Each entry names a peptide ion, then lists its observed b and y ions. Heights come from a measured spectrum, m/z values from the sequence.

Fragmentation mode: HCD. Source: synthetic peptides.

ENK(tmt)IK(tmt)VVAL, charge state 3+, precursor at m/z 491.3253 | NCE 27
132.102	55	y1
203.139	41	y2
301.179	9	b3++
302.207	9	y3
536.350	82	b5++
585.884	100	b6++
601.351	18	b3
635.418	68	b7++
670.937	18	b8++
758.534	9	y5

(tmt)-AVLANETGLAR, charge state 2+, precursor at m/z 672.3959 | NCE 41
175.119	85	y1
246.156	12	y2
301.207	100	b1
359.240	5	y3
400.276	81	b2
416.262	14	y4
513.360	68	b3
517.309	41	y5
584.397	52	b4
646.352	6	y6
698.440	41	b5
760.395	10	y7
827.482	22	b6
831.432	21	y8
928.530	10	b7
944.516	23	y9
985.552	18	b8
1043.584	17	y10
1098.636	2	b9

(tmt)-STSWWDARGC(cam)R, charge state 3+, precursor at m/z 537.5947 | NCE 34
175.119	5	y1
274.640	1	y4++
310.158	100	y5++
317.202	2	b1
367.672	1	y6++
392.171	7	y3
418.250	3	b2
460.711	1	y7++
505.282	12	b3
597.267	1	y9++
610.307	1	b8++
619.309	2	y5
647.791	1	y10++
691.361	9	b4
718.833	3	b10++
877.441	1	b5
992.468	14	b6

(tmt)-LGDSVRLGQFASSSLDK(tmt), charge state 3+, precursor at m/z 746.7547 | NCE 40
343.254	25	b1
376.276	100	y1
400.276	5	b2
429.256	5	b6++
491.303	22	y2
515.303	53	b3
578.338	9	b9++
602.335	22	b4
604.387	12	y3
651.872	4	b10++
687.391	9	b11++
691.419	17	y4
701.403	15	b5
730.907	5	b12++
774.423	5	b13++
778.451	17	y5
817.939	8	b14++
818.965	5	y13++
857.504	3	b6
862.481	29	y14++
865.483	27	y6
931.994	34	b16++
936.520	17	y7
948.505	13	y16++
1027.610	7	b8
1083.588	11	y8
1155.668	4	b9
1268.668	9	y10
1373.774	4	b11
1381.752	4	y11

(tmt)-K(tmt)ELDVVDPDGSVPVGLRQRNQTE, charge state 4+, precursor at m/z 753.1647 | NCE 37
294.218	4	b1++
358.739	16	b2++
415.281	6	b3++
472.794	94	b4++
522.329	24	b5++
571.863	18	b6++
584.971	4	y16+++
629.376	100	b7++
649.352	8	y11++
735.416	12	b9++
742.402	6	y13++
763.927	6	b10++
770.913	57	y14++
775.369	2	y6
807.443	8	b11++
828.427	6	y15++
856.977	2	b12++
876.953	76	y16++
934.466	6	y17++
944.582	4	b4
984.001	4	y18++
1033.535	6	y19++
1043.650	2	b5
1257.745	4	b7

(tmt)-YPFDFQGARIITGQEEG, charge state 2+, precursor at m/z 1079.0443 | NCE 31
334.124	2	y3
393.234	100	b1
490.286	3	b2
620.252	3	y6
637.355	5	b3
656.338	5	b9++
712.880	2	b10++
752.382	54	b4
769.422	6	b11++
819.946	5	b12++
848.456	3	b13++
882.931	8	y16++
899.450	5	b5
912.486	6	b14++
977.007	13	b15++
1002.521	2	y9
1027.509	9	b6
1041.528	16	b16++
1130.580	7	y11
1155.567	2	b8
1258.639	5	y12
1405.707	41	y13
1520.734	5	y14
1764.855	25	y16